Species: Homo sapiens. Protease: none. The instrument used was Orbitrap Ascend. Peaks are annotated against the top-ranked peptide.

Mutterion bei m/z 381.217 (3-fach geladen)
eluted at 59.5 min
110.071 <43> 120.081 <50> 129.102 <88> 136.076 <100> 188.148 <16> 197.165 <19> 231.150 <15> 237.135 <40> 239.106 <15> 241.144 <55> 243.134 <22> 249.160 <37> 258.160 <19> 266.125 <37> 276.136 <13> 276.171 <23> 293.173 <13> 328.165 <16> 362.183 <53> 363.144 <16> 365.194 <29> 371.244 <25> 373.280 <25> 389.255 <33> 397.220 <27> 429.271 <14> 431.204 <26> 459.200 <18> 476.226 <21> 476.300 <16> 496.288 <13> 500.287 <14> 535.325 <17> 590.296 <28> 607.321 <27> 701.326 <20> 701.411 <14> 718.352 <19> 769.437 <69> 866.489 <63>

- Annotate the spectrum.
  120.08 (imm(F)); 110.07 (imm(H)); 389.26 (b3); 365.19 (QVH internal); 607.32 (y5-NH3); 397.22 (y3); 371.24 (b3-H2O); 276.17 (b2); 243.13 (y2-NH3); 258.16 (b2-H2O); 500.29 (b4-H2O); 496.29 (y4)

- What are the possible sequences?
  1) KFLEQVHQL (0.99)